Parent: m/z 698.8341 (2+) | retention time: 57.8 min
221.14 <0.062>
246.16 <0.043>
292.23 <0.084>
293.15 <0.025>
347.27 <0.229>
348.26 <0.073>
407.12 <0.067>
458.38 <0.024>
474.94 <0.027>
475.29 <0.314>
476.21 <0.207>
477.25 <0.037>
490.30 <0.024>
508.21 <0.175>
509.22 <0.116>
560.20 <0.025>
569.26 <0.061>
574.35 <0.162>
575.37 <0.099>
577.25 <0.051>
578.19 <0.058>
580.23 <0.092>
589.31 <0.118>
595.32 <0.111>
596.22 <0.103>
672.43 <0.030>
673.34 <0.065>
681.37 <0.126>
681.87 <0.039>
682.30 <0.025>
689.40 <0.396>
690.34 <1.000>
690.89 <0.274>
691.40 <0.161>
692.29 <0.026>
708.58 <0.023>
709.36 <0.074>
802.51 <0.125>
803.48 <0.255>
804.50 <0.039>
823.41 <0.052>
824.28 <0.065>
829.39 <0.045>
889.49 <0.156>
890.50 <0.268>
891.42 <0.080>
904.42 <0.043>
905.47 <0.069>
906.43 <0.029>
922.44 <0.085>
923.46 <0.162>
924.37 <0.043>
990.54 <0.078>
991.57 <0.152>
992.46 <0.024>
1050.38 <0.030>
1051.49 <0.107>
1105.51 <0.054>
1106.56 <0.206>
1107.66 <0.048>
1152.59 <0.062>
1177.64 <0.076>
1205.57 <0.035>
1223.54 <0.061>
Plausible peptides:
1. GYADTSLDVQTAR (0.99)
Chemical formula: C58H93N17O23; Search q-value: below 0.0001; From protein: Glutathione transferase (AB1Y20_021282, A0AB34JIA6); Position in protein: 109-121; Precursor neutral mass: 1395.654 Da
What each peak is:
b2	221.14
y2	246.16
b3	292.23
y3	347.27
b4	407.12
y4	475.29
b5-H2O	490.30
b5	508.21
y5	574.35
b6-H2O	577.25
b6	595.32
y6-NH3	672.43
y6	689.40
y7	802.51
b8	823.41
y8	889.49
b9-H2O	904.42
b9	922.44
y9	990.54
b10	1050.38
y10	1105.51
b12-NH3	1205.57

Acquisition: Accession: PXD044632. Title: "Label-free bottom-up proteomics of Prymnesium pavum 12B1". This sample is of Prymnesium parvum origin. Sample details: strain: 12B1; material: lyophilized cell pellet; extract: tryptic peptides (urea/SDS lysate). The peptides result from digestion with trypsin. The measurements used Orbitrap Fusion as the mass spectrometer and CID for fragmentation. Fragment tolerance: 0.5 m/z.